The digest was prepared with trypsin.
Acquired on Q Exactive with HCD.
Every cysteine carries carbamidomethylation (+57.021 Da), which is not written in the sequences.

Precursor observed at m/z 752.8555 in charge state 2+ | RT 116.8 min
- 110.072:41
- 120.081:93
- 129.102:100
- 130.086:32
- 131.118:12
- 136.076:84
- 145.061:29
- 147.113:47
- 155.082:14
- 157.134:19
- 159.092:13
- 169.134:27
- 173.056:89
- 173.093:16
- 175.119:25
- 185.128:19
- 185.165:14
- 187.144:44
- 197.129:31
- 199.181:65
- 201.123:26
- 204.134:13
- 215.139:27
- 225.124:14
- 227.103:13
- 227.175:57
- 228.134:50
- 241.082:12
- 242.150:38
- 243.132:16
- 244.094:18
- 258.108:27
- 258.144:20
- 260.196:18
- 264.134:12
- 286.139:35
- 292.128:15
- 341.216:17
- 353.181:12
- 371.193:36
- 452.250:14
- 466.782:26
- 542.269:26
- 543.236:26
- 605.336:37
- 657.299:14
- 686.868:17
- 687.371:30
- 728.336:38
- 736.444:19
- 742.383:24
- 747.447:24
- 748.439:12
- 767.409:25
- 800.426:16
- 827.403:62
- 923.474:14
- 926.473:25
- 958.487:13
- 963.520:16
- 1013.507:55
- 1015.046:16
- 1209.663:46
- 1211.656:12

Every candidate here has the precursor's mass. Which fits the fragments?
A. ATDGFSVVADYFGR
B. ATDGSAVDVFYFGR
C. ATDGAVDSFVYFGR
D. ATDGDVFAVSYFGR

Option A. Matched b and y ions per candidate: 8 for A, 3 for B, 3 for C and 3 for D.

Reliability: 99%
Assigned peaks:
imm. F 120.081
imm. Y 136.076
b2-H2O 155.082
b2 173.093
y1 175.119
int VAD 286.139
int GFS 292.128
y4 542.269
y5 657.299
y6 728.336
y7 827.403
y8 926.473
y9 1013.507